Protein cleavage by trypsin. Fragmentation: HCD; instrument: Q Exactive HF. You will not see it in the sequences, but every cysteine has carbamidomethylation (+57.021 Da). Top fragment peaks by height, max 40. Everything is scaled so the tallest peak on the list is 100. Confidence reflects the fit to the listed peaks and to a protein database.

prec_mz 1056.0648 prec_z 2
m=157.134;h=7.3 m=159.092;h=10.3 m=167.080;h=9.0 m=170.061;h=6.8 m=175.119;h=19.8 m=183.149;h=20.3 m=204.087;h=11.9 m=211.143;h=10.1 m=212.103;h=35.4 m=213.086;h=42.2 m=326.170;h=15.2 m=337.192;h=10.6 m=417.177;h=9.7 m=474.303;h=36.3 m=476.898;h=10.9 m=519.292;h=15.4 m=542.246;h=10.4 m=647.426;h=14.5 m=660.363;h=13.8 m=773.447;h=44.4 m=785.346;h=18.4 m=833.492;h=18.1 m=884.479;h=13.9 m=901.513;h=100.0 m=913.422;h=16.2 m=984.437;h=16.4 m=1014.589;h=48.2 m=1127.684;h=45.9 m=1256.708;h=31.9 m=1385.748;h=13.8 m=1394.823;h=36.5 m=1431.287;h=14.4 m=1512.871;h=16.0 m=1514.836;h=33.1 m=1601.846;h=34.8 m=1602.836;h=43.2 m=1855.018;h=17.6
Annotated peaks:
mz,ion
175.119,y1 +R
474.303,y4 +SLV
660.363,y6 +AD
773.447,y7 +I
901.513,y8 +Q
1014.589,y9 +I
1127.684,y10 +L
1256.708,y11 +E
1385.748,y12 +E
1514.836,y13 +E
1601.846,y14 +S
984.437,b9
884.479,y8-NH3
157.134,a2
213.086,PD internal
326.170,PDL internal
542.246,PDLSE internal
1602.836,y14+i
First choice: IAPDLSEEELIQIADSLVR (almost certain)
PTMs: none
Calculated mass: 2110.1158 Da
Error: -0.3 ppm
Intensity explained: 65%
Backbone bonds with an ion: 11 of 18
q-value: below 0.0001
Neutral mass: 2110.115 Da
Order taken from the database: I1-L5, A14-D15, S16-V18